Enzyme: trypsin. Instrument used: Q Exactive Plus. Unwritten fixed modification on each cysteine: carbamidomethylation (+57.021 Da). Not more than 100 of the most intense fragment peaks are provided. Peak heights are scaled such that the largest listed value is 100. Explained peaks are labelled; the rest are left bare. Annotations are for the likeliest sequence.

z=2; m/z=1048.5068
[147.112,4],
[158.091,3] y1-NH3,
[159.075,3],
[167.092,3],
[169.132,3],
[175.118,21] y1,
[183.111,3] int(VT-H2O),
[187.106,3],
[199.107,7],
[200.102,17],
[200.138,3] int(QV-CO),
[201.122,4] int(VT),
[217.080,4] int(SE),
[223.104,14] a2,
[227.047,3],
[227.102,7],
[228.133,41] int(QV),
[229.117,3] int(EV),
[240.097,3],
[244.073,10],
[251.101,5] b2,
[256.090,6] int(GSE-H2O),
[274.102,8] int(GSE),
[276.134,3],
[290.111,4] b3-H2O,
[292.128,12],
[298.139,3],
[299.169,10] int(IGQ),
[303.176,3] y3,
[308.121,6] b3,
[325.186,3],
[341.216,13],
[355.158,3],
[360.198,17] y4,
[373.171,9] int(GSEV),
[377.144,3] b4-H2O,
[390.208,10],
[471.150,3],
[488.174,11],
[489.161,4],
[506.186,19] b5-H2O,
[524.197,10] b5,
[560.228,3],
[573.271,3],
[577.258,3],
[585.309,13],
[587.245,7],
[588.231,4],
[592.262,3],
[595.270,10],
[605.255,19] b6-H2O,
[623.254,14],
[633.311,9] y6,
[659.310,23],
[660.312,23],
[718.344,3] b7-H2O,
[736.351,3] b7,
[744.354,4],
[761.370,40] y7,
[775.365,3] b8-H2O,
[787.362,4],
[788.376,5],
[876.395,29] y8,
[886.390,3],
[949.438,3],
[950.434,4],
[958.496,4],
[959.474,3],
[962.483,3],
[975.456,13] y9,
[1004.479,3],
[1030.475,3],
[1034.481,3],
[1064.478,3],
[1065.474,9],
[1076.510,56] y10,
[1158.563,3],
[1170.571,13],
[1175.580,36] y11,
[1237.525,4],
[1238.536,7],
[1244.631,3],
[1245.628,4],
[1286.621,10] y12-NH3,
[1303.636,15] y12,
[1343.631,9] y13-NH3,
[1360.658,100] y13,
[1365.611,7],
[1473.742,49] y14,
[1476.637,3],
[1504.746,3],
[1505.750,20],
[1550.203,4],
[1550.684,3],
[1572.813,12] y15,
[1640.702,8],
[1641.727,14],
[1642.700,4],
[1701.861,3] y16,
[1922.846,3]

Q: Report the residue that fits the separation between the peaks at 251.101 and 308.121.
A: The separation is 57.020, consistent with glycine (G) at residue mass 57.021.

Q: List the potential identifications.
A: SYGSEVIGQVTVDQCIGGAR, very strong